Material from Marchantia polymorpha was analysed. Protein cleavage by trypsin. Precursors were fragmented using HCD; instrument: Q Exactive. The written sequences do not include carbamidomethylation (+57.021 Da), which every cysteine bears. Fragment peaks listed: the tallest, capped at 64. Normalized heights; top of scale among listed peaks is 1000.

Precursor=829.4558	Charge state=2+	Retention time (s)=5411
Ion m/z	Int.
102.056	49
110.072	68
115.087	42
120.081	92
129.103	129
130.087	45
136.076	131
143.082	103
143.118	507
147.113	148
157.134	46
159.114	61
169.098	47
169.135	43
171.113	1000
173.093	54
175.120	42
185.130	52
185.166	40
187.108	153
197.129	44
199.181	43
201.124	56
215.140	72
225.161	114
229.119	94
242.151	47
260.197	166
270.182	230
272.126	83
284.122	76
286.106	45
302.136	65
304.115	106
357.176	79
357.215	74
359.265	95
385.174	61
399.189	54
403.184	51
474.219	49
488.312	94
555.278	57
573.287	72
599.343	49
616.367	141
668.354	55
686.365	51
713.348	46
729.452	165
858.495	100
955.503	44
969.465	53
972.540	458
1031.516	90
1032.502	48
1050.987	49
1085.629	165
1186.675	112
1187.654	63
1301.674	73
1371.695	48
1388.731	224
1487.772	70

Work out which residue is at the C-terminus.
That is lysine (K).

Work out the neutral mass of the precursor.
Taking the proton mass 1.00728 off the m/z and then multiplying by 2 gives 1656.897 Da.

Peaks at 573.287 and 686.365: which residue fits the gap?
Peak-to-peak difference 113.078; matches leucine or isoleucine (L/I), residue mass 113.084.

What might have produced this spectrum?
AVVSDTINEIQEVLK - very strong

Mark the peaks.
102.056: imm E; 129.103: y1-H2O+; 130.087: y1-NH3+; 143.118: a2+; 147.113: y1+; 159.114: int VS-CO; 169.098: int VS-H2O; 171.113: b2+; 187.108: int VS; 197.129: int TI-H2O; 201.124: int EV-CO; 215.140: int TI; 229.119: int EV; 242.151: int IQ; 260.197: y2+; 270.182: b3+; 284.122: int VSD-H2O; 286.106: int SDT-H2O; 302.136: int VSD; 304.115: int SDT; 357.176: int INE; 357.215: b4+; 359.265: y3+; 403.184: int VSDT; 488.312: y4+; 555.278: b6-H2O+; 573.287: b6+; 599.343: y5-NH3+; 616.367: y5+; 668.354: b7-H2O+; 686.365: b7+; 729.452: y6+; 858.495: y7+; 955.503: y8-NH3+; 972.540: y8+; 1085.629: y9+; 1186.675: y10+; 1371.695: y12-NH3+; 1388.731: y12+

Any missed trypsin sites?
None.

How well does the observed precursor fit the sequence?
Using the theoretical m/z of 829.4540, one obtains an error of +2.2 ppm.

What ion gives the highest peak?
The ion at m/z 171.113 is b2+, corresponding to the first 2 residues (AV), charge 1+.

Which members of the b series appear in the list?
b2, b3, b4, b6 and b7.